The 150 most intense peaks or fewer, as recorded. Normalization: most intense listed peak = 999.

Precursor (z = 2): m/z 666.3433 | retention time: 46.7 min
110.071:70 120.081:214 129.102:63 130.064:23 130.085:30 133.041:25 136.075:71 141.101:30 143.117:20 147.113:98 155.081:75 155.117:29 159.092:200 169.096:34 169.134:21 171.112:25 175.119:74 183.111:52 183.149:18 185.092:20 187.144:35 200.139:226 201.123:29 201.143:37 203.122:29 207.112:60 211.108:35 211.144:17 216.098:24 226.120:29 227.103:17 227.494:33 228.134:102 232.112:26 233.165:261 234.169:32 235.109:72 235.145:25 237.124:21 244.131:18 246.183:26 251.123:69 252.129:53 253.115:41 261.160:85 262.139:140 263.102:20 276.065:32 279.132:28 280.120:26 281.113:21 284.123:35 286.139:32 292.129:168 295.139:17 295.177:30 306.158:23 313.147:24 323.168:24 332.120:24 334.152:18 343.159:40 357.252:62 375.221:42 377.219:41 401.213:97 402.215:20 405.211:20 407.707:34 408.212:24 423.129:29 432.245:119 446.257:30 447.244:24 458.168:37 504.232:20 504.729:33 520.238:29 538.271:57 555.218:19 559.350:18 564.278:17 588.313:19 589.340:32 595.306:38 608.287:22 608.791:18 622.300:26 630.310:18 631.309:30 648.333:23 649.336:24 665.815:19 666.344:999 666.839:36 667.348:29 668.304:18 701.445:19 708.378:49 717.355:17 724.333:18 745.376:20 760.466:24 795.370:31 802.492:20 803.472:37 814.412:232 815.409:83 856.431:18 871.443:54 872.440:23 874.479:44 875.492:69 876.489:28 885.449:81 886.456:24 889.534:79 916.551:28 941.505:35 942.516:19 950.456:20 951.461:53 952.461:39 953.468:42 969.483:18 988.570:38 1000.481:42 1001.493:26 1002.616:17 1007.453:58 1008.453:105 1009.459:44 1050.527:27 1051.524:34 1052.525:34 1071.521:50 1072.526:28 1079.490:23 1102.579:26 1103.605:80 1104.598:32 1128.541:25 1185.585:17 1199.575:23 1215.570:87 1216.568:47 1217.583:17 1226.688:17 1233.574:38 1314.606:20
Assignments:
| m/z | ion |
|---|---|
| 147.113 | y1+ +K |
| 357.252 | y3+ +PL |
| 588.313 | y5+ +C(cam)A |
| 717.355 | y6+ +E |
| 814.412 | y7+ +P |
| 407.707 | y7++ |
| 885.449 | y8+ +A |
| 1071.521 | y9+ +W |
| 261.160 | b2+ +IF |
| 447.244 | b3+ +W |
| 1185.585 | b10+ |
| 129.102 | y1-H2O+ |
| 130.085 | y1-NH3+ |
| 233.165 | a2+ |
| 666.344 | precursor++ |
| 458.168 | int(APEC(cam)) |
| 668.304 | int(PEC(cam)APL) |
| 120.081 | F immonium |
| 133.041 | C(cam) immonium |
| 159.092 | W immonium |
| 234.169 | a2+ 13C |
| 408.212 | y7++ 13C |
| 815.409 | y7+ 13C |
| 886.456 | y8+ 13C |
| 1072.526 | y9+ 13C |
Proposed peptide: IFWAPEC(cam)APLK
Chance of being right: 98%
Could also be: none
Calculated monoisotopic mass: 1330.6744 Da; Precursor mass error: -1.8 ppm; Matched intensity: 36%; Cleavages seen: 7 of 10; Protein: Cofilin-1 (CFL1, Q5E9F7); Residues: 102-112; Species: Bos taurus

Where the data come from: The sample comes from Bos taurus. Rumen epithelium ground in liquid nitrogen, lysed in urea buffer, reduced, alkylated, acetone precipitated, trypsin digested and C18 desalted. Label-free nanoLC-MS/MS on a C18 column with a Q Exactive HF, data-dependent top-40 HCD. Recorded for this sample: strain: Holstein; material: rumen epithelium. Proteolysis: trypsin. MS/MS on Q Exactive HF, fragmentation by HCD.